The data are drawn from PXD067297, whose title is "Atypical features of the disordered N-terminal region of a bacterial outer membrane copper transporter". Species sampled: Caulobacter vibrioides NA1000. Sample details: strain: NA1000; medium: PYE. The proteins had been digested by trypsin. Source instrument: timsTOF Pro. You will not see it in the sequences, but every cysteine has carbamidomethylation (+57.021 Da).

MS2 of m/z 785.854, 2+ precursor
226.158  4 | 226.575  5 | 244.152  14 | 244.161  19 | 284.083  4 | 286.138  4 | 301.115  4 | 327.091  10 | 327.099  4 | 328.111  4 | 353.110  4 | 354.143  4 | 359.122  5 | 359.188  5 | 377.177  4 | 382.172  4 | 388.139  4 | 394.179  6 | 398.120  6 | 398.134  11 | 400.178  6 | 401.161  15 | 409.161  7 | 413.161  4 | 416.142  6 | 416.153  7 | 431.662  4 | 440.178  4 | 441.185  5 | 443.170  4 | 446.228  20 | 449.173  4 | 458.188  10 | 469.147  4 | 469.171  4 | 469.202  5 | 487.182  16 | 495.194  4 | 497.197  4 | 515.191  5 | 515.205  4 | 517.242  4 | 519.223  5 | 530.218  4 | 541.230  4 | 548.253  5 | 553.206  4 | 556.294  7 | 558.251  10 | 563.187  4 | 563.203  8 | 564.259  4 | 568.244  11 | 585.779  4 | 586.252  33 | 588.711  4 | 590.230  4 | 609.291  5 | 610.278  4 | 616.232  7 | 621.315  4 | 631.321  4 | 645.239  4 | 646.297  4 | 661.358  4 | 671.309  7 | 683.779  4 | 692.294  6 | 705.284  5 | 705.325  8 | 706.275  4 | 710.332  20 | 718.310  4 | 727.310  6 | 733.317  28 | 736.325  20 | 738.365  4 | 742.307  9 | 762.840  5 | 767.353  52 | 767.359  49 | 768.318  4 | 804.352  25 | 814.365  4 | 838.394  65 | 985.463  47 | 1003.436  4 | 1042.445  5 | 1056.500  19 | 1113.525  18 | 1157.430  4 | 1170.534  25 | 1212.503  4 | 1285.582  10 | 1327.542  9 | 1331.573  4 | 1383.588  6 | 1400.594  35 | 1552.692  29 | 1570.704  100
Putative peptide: VADN[Deamidated]GGAFAGTYSDPK
P(correct): 0.99
Modifications: deamidation on N4
Share of listed intensity explained: 60%
Bonds covered: 14 of 15
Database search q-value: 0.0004
Observed mass: 1569.693 Da
Annotated peaks:
mz,ion
359.188,y3 +DPK
446.228,y4 +S
609.291,y5 +Y
710.332,y6 +T
767.359,y7 +G
838.394,y8 +A
985.463,y9 +F
1056.500,y10 +A
1113.525,y11 +G
1170.534,y12 +G
585.779,y12 2+
1285.582,y13 +N[Deamidated]
1400.594,y14 +D
736.325,y15 2+ +A
286.138,b3 +VAD
401.161,b4 +N[Deamidated]
458.188,b5 +G
515.205,b6 +G
586.252,b7 +A
733.317,b8 +F
804.352,b9 +A
1212.503,b13
1327.542,b14 +D
548.253,y11-H2O 2+
1383.588,y14-NH3
692.294,y14-NH3 2+
727.310,y15-H2O 2+
440.178,b5-H2O
497.197,b6-H2O
568.244,b7-H2O
558.251,a7
705.325,a8
1570.704,precursor
301.115,N[Deamidated]GGA internal
359.122,ADN[Deamidated]G internal